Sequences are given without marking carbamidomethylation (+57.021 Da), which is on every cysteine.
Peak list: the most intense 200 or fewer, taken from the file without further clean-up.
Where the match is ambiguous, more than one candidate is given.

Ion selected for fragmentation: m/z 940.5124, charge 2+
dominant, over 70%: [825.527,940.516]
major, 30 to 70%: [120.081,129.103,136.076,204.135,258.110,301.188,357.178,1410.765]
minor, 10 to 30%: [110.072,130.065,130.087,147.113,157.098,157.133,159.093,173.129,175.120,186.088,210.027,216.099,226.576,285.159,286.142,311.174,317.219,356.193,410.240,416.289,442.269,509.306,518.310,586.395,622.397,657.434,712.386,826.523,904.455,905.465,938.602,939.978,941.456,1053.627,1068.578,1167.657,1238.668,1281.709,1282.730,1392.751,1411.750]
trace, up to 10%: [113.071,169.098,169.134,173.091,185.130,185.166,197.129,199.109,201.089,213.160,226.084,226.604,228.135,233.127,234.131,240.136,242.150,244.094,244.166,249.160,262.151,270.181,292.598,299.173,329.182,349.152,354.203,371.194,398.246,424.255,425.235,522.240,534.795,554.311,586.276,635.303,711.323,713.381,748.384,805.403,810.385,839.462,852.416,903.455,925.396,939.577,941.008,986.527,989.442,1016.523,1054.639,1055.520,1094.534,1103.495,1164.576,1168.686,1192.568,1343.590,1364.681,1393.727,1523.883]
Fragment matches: y1 +K (147.11) | y2 +G (204.14) | y3 +L (317.22) | y4 +V (416.29) | y6 +GL (586.40) | y7 +A (657.43) | y9 +PA (825.53) | y10 +L (938.60) | y11 +D (1053.63) | y13 +NN (1281.71) | y14 +E (1410.77) | b2 +VG (157.10) | b3 +Q(+0.98) (286.14) | b4 +A (357.18) | b10 (1055.52) | y1-NH3 (130.09) | y11-H2O(2+) (518.31) | y14-H2O (1392.75) | y14-NH3 (1393.73) | b9-NH3 (925.40) | a2 (129.10) | a4 (329.18) | parent(2+) (940.52) | int. PAA (240.14) | int. AGL (242.15) | int. GQ(+0.98)A (258.11) | int. GLV (270.18) | int. GQ(+0.98)AI (371.19) | int. PAAGL (410.24) | int. PAAGLV (509.31) | y11 iso1 (1054.64)
Best match: VGQ(+0.98)AIENNDLPAAGLVLGK
Certainty: 0.98
Other contenders: none in contention
Molecular formula: C82H138N22O28; Calculated mass: 1879.0051 Da; Cleavages seen: 14 of 18; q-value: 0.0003; Neutral mass: 1879.010 Da; Order not shown by the fragments: V1-G2, P11-A12, G14-L15

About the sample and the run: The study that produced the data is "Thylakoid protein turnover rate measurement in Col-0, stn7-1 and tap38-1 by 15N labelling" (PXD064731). The sample was sourced from Arabidopsis thaliana. The sample: strain: Col-0; genotype: wild type; treatment: 15N metabolic labelling. The sample was digested using trypsin. Acquisition details: instrument Orbitrap Exploris 240, fragmentation HCD.